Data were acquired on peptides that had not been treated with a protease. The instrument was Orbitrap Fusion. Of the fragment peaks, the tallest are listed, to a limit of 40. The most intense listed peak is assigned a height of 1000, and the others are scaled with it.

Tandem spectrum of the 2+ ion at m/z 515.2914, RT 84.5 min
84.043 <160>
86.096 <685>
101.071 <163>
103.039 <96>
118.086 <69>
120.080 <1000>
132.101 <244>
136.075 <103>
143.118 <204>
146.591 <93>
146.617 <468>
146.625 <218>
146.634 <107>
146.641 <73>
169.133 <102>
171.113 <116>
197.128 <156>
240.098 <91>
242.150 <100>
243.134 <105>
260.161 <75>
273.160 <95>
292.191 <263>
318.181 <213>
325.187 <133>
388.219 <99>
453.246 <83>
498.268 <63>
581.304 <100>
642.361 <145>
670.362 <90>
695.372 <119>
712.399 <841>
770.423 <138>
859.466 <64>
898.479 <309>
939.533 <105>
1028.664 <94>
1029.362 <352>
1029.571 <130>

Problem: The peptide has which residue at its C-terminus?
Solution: Leucine or isoleucine (L/I)

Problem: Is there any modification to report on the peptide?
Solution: No, nothing to report.

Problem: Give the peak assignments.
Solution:
120.080 → F immonium
712.399 → y6+
86.096 → L/I immonium
898.479 → b8+
132.101 → y1+
318.181 → b3+
143.118 → a2+
101.071 → Q immonium
84.043 → Q-NH3 immonium
197.128 → internal PV
642.361 → b6+
770.423 → b7+
325.187 → internal PVQ
1029.571 → precursor+
695.372 → y6-NH3+
171.113 → b2+
243.134 → y2-NH3+
169.133 → internal PV-CO
581.304 → internal PVQQQ
242.150 → y2-H2O+
388.219 → y3+
453.246 → internal PVQQ
260.161 → y2+
859.466 → y7+
498.268 → y4-H2O+

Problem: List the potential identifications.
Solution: GLFPVQQQI (confidence 99%)